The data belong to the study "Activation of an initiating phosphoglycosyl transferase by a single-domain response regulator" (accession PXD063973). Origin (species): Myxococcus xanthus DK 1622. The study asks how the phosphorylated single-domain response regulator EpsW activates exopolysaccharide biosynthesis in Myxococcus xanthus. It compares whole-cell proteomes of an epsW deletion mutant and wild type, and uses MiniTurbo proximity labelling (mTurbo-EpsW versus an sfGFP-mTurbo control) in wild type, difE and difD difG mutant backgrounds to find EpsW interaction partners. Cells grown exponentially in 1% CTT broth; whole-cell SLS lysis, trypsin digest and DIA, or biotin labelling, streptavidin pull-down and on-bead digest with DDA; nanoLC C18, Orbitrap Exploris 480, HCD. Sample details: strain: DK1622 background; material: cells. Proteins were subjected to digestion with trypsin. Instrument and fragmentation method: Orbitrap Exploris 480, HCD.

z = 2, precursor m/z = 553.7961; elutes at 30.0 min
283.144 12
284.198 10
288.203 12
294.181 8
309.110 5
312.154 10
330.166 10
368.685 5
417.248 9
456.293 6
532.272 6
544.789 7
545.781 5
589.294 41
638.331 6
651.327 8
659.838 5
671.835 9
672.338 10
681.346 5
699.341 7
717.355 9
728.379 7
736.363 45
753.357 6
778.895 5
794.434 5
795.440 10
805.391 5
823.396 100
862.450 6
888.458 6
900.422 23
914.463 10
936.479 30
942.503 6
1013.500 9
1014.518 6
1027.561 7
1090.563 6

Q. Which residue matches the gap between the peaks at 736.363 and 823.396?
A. A gap of 87.033 fits serine (S), residue mass 87.032.

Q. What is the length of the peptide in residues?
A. A total of 10 residues.

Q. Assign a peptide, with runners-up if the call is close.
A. GLLSFGDEIR
Chance of being right: 99%

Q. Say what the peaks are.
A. y7 (823.396); y6 (736.363); y5 (589.294); y8 (936.479); y2 (288.203); b9-H2O (914.463); b7-H2O (672.338); b3 (284.198); y3 (417.248); precursor-H2O²⁺ (544.789); y4 (532.272); y6²⁺ (368.685); y7-H2O (805.391)

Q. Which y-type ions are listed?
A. y2, y3, y4, y5, y6, y7 and y8.

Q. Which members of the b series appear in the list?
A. b3.

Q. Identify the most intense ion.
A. The peak at m/z 823.396 is y7: the last 7 residues (SFGDEIR), charge 1+.

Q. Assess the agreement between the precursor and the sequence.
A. The computed m/z is 553.7957; the error is therefore +0.8 ppm.